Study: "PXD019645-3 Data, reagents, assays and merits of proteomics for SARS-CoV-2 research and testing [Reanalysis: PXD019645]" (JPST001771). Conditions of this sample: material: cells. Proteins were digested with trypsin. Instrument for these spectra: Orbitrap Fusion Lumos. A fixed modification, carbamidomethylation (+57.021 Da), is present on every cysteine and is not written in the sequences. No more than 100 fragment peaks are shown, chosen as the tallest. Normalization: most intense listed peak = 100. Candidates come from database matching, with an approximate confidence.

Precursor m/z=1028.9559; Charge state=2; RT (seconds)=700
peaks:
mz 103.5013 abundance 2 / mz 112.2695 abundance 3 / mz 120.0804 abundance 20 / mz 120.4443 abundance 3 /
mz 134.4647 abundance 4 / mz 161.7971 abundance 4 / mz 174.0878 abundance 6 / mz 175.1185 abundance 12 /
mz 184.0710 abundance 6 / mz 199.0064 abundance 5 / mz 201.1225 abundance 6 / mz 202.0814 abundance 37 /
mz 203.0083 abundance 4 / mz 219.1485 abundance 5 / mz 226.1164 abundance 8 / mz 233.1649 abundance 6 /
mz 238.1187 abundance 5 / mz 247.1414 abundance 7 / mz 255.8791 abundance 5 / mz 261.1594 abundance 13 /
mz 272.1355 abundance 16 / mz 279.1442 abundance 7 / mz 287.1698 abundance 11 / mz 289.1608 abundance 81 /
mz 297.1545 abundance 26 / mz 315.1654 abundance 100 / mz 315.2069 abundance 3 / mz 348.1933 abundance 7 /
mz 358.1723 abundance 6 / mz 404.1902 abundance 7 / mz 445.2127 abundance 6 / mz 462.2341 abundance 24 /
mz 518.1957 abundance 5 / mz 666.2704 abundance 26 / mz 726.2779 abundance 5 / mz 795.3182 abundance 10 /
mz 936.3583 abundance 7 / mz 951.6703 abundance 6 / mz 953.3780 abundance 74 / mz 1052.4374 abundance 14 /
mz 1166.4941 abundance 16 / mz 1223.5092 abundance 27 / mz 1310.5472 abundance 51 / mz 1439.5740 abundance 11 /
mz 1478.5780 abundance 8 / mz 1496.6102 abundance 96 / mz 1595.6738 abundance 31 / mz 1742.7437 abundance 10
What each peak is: y1 at 175.1185; y2 at 289.1608; y3 at 404.1902; y5 at 666.2704; y6 at 795.3182; y8 at 953.3780; y9 at 1052.4374; y10 at 1166.4941; y11 at 1223.5092; y12 at 1310.5472; y13 at 1439.5740; y14 at 1496.6102; y15 at 1595.6738; y16 at 1742.7437; b2 at 202.0814; b3 at 315.1654; b4 at 462.2341; y2-NH3 at 272.1355; y4-NH3 at 518.1957; y8-NH3 at 936.3583; b2-H2O at 184.0710; b3-H2O at 297.1545; b4-NH3 at 445.2127; a2 at 174.0878; a3 at 287.1698; internal SL at 201.1225; internal FV-CO at 219.1485; internal LF-CO at 233.1649; internal FV at 247.1414; internal LF at 261.1594; internal SLF at 348.1933; internal SGNV at 358.1723; imm(F) at 120.0804
Sequences that fit:
1) NSLFVGESGNVGTEMMDNR, 99%
Modifications: none
Molecular formula: C83H133N25O32S2
Mass error: -0.8 ppm
Matched intensity: 92%
Bond coverage: 15 of 18
Observed mass: 2055.897 Da
Residues the ladder does not order: N1-S2, G12-T13